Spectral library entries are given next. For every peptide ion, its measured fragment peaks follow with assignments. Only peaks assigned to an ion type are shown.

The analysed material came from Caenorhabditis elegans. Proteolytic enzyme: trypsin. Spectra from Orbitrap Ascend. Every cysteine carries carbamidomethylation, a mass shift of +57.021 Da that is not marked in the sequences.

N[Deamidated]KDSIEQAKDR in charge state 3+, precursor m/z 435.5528
101.071   8 = imm(Q)
102.055   12 = imm(E)
173.129   16 = internal SI-CO
175.119   36 = y1
200.140   5 = internal AK
201.123   6 = internal SI
203.066   6 = internal DS
226.119   21 = b2-H2O
244.129   10 = b2
290.146   10 = y2
300.167   9 = y5-H2O++
300.659   12 = y5-NH3++
341.145   5 = b3-H2O
359.156   6 = b3
364.687   10 = y6-H2O++
373.694   10 = y6++
397.210   26 = y10+++
418.241   19 = y3
429.549   41 = precursor-H2O+++
429.881   46 = precursor-NH3+++
430.240   6 = y7++
446.189   5 = b4
473.751   33 = y8++
489.278   43 = y4
522.259   9 = y9-H2O++
531.265   100 = y9++
559.273   7 = b5
595.312   15 = y10++
600.310   11 = y5-NH3
617.336   30 = y5
688.315   7 = b6
728.371   7 = y6-H2O
729.357   5 = y6-NH3
746.379   38 = y6
Probability: 99%

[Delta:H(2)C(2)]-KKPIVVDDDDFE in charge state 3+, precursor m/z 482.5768
102.055   19 = imm(E)
120.081   100 = imm(F)
130.050   27 = y1-H2O
148.060   78 = y1
155.118   4 = b1
283.213   6 = b2
295.129   9 = y2
330.129   32 = internal VDD
346.088   9 = internal DDD
452.761   5 = b8-NH3++
461.115   9 = internal DDDD
461.276   5 = b8++
493.350   5 = b4
510.276   7 = b9-NH3++
518.788   10 = b9++
567.789   20 = b10-NH3++
576.301   60 = b10++
592.418   13 = b5
649.836   10 = b11++
691.484   9 = b6
1151.594   23 = b10
Probability: 85%